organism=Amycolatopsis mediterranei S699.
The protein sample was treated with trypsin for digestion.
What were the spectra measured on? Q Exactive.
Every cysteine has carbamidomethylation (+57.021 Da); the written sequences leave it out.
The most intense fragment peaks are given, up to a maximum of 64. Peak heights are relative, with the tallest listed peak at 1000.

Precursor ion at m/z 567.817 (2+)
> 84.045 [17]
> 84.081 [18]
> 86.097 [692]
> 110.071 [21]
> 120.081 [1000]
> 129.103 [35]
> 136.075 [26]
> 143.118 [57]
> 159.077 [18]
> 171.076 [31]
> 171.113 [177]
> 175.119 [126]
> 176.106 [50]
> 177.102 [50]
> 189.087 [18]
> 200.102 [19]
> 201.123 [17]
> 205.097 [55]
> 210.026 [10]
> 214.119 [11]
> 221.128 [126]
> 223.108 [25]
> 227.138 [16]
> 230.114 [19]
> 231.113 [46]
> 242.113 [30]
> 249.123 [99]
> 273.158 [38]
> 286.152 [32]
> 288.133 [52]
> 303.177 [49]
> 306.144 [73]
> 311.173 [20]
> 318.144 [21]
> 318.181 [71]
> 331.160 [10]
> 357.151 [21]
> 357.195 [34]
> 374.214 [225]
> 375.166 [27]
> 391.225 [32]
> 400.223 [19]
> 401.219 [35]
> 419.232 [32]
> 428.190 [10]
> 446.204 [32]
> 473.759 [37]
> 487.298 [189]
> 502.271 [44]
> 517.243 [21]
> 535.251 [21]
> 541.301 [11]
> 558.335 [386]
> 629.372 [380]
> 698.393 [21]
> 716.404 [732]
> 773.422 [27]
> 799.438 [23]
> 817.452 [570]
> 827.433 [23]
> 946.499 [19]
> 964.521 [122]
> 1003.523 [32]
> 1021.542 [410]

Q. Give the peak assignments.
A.
120.081  immonium F
716.404  y7
86.097  immonium L/I
817.452  y8
1021.542  y10
558.335  y5
629.372  y6
374.214  y3
487.298  y4
171.113  b2
175.119  y1
221.128  int FT-CO
964.521  y9
249.123  int FT
306.144  int GFT
318.181  b3
143.118  a2
205.097  int GF
288.133  int GFT-H2O
177.102  int GF-CO
303.177  y2
231.113  int FT-H2O
502.271  y10-H2O 2+
473.759  y9-H2O 2+
401.219  b4-H2O
1003.523  y10-H2O
286.152  y2-NH3
419.232  b4
171.076  int TS-H2O
799.438  y8-H2O
698.393  y7-H2O
200.102  int AQ
230.114  int SAA
400.223  y8-H2O 2+
189.087  int TS
159.077  int SA
84.045  immonium Q-NH3
331.160  int TSAA

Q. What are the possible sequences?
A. IGFTSAAIAQR - 99%